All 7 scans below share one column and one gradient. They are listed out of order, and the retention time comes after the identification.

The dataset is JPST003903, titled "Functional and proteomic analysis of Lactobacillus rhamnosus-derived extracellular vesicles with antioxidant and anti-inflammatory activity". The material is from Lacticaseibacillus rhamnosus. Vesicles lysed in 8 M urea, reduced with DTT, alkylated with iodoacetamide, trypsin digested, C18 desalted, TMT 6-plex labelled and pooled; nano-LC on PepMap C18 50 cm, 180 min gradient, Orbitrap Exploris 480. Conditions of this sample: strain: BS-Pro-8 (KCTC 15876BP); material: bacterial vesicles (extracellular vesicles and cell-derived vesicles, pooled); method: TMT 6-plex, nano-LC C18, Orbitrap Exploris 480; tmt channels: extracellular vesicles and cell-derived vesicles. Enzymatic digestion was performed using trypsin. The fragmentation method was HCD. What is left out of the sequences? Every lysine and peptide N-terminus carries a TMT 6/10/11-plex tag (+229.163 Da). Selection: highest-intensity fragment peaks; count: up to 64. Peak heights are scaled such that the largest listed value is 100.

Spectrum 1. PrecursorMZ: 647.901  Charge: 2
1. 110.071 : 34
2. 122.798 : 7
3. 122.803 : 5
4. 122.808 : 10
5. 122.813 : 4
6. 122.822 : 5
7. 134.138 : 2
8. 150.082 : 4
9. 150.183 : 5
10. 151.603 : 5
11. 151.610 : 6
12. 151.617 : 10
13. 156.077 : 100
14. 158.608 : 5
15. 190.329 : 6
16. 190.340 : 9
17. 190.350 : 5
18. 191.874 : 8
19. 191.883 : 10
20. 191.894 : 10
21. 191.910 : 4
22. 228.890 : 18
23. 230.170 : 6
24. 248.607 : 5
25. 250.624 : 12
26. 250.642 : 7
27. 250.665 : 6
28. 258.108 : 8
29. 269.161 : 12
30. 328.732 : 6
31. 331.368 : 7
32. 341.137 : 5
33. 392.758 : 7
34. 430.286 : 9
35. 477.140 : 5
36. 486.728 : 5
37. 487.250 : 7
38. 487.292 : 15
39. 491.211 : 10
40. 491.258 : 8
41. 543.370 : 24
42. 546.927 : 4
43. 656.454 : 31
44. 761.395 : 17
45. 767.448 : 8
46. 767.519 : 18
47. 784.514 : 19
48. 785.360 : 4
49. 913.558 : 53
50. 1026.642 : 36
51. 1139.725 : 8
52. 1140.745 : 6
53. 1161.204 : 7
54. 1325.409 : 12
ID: TVLIQELIH
Match probability: 99%
Other contenders: n/a
Peak labels:
m/z 110.07: immonium H
m/z 156.08: y1
m/z 230.17: tag ion
m/z 258.11: int(QE)
m/z 269.16: y2
m/z 430.29: b2
m/z 543.37: b3
m/z 656.45: b4
m/z 784.51: b5
m/z 913.56: b6
m/z 1026.64: b7
m/z 1139.73: b8
RT (min): 135.9

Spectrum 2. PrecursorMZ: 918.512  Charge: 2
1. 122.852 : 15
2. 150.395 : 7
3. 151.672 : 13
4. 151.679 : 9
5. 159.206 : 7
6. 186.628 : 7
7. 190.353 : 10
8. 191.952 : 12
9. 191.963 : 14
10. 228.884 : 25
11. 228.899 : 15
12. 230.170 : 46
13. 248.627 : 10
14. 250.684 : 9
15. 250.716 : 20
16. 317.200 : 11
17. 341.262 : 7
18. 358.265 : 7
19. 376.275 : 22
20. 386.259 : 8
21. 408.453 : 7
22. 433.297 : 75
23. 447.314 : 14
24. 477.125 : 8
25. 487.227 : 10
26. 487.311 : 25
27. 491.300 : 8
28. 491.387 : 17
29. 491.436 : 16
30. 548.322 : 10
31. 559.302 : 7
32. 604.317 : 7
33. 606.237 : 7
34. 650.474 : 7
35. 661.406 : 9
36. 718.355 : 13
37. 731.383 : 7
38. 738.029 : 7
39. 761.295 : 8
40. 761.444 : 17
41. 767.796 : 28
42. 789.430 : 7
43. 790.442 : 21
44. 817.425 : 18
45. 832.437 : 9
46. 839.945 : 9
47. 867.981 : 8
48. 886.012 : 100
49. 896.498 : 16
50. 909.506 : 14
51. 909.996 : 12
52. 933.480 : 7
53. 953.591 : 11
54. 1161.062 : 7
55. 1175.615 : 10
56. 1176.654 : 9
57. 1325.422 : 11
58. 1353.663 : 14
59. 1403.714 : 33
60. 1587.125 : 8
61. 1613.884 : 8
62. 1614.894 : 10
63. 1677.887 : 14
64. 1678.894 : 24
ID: SGNATATTIELN[Deamidated]GK
Match probability: 99%
Other contenders: n/a
Peak labels:
m/z 230.17: tag ion
m/z 317.20: b1
m/z 358.27: y1-H2O
m/z 376.28: y1
m/z 433.30: y2
m/z 548.32: y3
m/z 559.30: b4
m/z 661.41: y4
m/z 731.38: b6
m/z 790.44: y5
m/z 832.44: b7
m/z 909.51: prec-H2O²⁺
m/z 910.00: prec-NH3²⁺
m/z 933.48: b8
m/z 1175.62: b10
m/z 1176.65: y9
m/z 1403.71: b12
RT (min): 80.3

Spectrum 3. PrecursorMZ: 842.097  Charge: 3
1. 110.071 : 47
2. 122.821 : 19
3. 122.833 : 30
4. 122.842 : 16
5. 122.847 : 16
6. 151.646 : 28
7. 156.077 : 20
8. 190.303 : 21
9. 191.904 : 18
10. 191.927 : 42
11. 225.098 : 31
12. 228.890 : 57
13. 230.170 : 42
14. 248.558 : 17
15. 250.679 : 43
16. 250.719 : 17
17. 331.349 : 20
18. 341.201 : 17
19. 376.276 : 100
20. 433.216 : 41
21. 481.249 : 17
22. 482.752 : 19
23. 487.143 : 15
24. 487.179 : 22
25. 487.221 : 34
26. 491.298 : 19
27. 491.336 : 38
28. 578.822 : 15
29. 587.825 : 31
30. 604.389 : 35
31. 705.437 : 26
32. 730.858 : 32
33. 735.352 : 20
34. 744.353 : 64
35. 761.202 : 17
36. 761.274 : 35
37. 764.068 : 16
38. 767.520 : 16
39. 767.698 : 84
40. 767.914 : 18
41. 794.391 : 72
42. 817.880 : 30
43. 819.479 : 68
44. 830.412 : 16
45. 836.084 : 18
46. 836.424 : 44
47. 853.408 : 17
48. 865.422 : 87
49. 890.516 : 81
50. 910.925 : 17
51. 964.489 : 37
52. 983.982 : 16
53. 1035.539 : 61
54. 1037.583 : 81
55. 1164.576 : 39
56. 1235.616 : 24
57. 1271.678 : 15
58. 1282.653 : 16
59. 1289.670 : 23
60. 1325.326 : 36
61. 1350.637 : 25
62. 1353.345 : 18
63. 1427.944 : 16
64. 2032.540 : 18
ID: FGSSADAVAEAN[Deamidated]HFANTLDK
Match probability: 99%
Other contenders: n/a
Peak labels:
m/z 110.07: immonium H
m/z 230.17: tag ion
m/z 376.28: y1
m/z 491.30: y2
m/z 578.82: y8-H2O²⁺
m/z 587.83: y8²⁺
m/z 604.39: y3
m/z 705.44: y4
m/z 735.35: b13-H2O²⁺
m/z 744.35: b13²⁺
m/z 794.39: b6
m/z 817.88: b14²⁺
m/z 819.48: y5
m/z 836.08: prec-H2O³⁺
m/z 836.42: prec-NH3³⁺
m/z 853.41: b15²⁺
m/z 865.42: b7
m/z 890.52: y6
m/z 964.49: b8
m/z 1035.54: b9
m/z 1037.58: y7
m/z 1164.58: b10
m/z 1235.62: b11
m/z 1289.67: y9
m/z 1350.64: b12
RT (min): 103.6

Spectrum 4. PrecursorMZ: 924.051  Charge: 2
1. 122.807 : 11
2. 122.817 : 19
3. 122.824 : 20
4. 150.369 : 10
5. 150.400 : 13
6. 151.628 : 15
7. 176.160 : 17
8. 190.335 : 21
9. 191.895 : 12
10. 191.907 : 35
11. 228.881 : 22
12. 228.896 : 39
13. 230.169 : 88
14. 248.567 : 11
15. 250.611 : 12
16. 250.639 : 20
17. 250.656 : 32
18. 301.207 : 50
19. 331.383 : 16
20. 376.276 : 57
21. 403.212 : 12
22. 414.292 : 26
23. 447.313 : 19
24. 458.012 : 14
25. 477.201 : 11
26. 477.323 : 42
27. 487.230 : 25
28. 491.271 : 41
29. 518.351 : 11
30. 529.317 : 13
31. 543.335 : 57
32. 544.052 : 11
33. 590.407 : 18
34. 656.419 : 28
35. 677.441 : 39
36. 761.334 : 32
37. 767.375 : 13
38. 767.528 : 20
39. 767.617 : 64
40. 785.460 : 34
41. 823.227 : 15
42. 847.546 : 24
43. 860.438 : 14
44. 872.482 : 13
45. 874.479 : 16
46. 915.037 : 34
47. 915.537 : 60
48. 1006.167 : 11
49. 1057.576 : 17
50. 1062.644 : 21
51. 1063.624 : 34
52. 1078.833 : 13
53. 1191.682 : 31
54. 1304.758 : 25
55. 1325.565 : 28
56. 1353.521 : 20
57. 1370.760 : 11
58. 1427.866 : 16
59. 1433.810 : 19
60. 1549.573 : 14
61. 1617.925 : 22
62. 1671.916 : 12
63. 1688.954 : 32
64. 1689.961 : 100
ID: ALELQ[Deamidated]SQGLSLTK
Match probability: 99%
Other contenders: n/a
Peak labels:
m/z 230.17: tag ion
m/z 301.21: b1
m/z 376.28: y1
m/z 414.29: b2
m/z 477.32: y2
m/z 543.34: b3
m/z 590.41: y3
m/z 656.42: b4
m/z 677.44: y4
m/z 785.46: b5
m/z 847.55: y6
m/z 915.04: prec-H2O²⁺
m/z 915.54: prec-NH3²⁺
m/z 1057.58: b8
m/z 1062.64: y8
m/z 1191.68: y9
m/z 1304.76: y10
m/z 1370.76: b11
m/z 1433.81: y11
RT (min): 123.1

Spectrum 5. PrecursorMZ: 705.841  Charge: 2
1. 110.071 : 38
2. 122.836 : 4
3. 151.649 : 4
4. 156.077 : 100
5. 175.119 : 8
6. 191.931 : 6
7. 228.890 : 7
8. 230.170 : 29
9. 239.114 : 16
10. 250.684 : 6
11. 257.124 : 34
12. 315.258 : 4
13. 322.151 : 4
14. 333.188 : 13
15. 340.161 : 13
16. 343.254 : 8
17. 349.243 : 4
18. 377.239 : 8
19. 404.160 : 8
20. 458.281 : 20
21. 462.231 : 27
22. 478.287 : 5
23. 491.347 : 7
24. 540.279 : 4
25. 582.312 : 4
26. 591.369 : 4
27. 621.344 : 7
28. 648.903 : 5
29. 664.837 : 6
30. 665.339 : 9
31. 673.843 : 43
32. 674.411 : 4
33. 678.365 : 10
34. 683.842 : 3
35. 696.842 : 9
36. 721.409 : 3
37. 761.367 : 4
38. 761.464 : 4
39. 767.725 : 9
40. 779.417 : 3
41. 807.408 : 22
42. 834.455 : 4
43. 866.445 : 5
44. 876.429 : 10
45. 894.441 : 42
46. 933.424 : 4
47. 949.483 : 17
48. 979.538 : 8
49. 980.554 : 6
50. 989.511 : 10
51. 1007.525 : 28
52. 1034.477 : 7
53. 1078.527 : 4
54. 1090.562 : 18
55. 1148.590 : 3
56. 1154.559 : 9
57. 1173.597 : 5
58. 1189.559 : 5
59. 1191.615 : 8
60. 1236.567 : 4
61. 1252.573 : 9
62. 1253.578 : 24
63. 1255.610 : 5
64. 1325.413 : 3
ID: LDYGESLM[Oxidation]TH
Match probability: 99%
Other contenders: n/a
Peak labels:
m/z 110.07: immonium H
m/z 156.08: y1
m/z 230.17: tag ion
m/z 239.11: y2-H2O
m/z 257.12: y2
m/z 315.26: a1
m/z 340.16: y3-CH4SO
m/z 343.25: b1
m/z 404.16: y3
m/z 458.28: b2
m/z 540.28: y5-CH4SO
m/z 621.34: b3
m/z 673.84: prec-CH4SO²⁺
m/z 678.37: b4
m/z 696.84: prec-H2O²⁺
m/z 779.42: a5
m/z 807.41: b5
m/z 866.45: a6
m/z 876.43: b6-H2O
m/z 894.44: b6
m/z 989.51: b7-H2O
m/z 1007.53: b7
m/z 1090.56: b8-CH4SO
m/z 1154.56: b8
m/z 1191.62: b9-CH4SO
m/z 1255.61: b9
RT (min): 82.8

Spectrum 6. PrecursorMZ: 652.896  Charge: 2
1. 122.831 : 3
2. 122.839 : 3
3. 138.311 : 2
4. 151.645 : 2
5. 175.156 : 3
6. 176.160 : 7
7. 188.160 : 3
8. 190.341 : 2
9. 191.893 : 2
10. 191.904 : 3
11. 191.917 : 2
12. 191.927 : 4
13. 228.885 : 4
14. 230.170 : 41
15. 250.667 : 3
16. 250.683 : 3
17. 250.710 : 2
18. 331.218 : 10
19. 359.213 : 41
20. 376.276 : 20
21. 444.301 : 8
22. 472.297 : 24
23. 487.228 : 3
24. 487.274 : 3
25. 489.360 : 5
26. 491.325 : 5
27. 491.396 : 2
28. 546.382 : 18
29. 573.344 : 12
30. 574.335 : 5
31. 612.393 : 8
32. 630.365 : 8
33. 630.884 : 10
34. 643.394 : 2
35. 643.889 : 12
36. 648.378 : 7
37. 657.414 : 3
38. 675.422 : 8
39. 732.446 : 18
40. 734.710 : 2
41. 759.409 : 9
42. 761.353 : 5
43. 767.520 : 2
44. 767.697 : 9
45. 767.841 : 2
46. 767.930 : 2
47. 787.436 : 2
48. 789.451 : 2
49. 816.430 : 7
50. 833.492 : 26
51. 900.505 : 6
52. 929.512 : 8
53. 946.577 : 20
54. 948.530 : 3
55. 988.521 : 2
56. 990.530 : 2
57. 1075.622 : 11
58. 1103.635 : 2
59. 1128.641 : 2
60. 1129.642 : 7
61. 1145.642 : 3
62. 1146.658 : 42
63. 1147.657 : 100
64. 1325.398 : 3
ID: EITGQ[Deamidated]GLK
Match probability: 99%
Other contenders: n/a
Peak labels:
m/z 230.17: tag ion
m/z 331.22: a1
m/z 359.21: b1
m/z 376.28: y1
m/z 444.30: a2
m/z 472.30: b2
m/z 489.36: y2
m/z 546.38: y3
m/z 573.34: b3
m/z 630.37: b4
m/z 643.89: prec-H2O²⁺
m/z 657.41: y4-H2O
m/z 675.42: y4
m/z 732.45: y5
m/z 759.41: b5
m/z 816.43: b6
m/z 833.49: y6
m/z 929.51: b7
m/z 946.58: y7
RT (min): 74.8

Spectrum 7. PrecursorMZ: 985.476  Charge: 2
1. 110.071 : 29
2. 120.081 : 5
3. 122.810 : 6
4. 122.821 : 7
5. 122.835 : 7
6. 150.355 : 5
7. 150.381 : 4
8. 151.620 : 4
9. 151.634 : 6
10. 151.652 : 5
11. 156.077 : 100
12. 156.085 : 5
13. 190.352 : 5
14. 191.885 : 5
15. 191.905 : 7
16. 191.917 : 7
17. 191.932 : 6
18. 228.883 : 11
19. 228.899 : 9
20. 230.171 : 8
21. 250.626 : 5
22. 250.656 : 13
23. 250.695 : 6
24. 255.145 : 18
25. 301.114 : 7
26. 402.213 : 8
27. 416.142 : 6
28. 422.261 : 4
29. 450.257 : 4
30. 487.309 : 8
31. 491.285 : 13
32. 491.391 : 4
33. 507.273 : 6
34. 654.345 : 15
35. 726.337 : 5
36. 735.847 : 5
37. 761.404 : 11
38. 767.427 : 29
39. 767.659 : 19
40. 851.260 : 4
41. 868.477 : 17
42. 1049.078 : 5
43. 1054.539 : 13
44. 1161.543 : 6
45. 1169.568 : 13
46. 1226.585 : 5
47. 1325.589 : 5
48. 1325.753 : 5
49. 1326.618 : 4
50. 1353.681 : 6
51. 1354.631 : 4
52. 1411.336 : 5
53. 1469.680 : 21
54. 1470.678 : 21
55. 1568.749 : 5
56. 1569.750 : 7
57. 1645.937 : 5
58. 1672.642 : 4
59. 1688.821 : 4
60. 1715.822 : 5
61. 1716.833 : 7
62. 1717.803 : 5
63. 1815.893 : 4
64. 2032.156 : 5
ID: GYGFITGEDGQDVFVH
Match probability: 99%
Other contenders: n/a
Peak labels:
m/z 110.07: immonium H
m/z 120.08: immonium F
m/z 156.08: y1
m/z 230.17: tag ion
m/z 255.15: y2
m/z 301.11: int(DGQ)
m/z 402.21: y3
m/z 416.14: int(DGQD)
m/z 422.26: a2
m/z 450.26: b2
m/z 507.27: b3
m/z 654.35: b4
m/z 767.43: b5
m/z 868.48: b6
m/z 1054.54: b8
m/z 1169.57: b9
m/z 1226.59: b10
m/z 1354.63: b11
m/z 1469.68: b12
m/z 1470.68: b12+i
m/z 1568.75: b13
m/z 1569.75: b13+i
m/z 1715.82: b14
m/z 1716.83: b14+i
RT (min): 125.5